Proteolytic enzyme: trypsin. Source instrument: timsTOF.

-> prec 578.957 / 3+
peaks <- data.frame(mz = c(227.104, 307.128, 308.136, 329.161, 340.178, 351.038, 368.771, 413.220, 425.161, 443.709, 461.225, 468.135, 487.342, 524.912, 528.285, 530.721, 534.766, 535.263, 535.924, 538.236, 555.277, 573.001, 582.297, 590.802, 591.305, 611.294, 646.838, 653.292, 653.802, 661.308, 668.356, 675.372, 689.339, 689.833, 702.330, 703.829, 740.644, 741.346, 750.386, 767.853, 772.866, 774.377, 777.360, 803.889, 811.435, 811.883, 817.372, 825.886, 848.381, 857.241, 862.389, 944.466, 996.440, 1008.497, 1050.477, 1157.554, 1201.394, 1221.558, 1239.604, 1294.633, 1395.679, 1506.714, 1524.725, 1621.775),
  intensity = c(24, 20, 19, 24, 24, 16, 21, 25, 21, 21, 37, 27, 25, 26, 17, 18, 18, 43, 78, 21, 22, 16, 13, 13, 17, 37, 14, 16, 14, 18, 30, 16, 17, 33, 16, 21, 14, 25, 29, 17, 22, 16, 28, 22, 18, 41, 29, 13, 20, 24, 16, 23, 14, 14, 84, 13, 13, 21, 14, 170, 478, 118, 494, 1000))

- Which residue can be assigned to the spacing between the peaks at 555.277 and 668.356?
  Taking the difference yields 113.079, in agreement with leucine or isoleucine (L/I), residue mass 113.084.

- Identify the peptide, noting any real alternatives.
  LPETNLFETEETRR - 0.99

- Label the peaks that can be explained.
  590.802 y9^2; 1294.633 y10; 1395.679 y11; 1524.725 y12; 1621.775 y13; 555.277 b5; 668.356 b6; 944.466 b8; 774.377 y6-NH3; 1050.477 y8-NH3; 689.339 y11-H2O^2; 689.833 y11-NH3^2; 1506.714 y12-H2O; 227.104 internal-PE; 591.305 y9^2+i

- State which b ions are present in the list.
  b5, b6 and b8.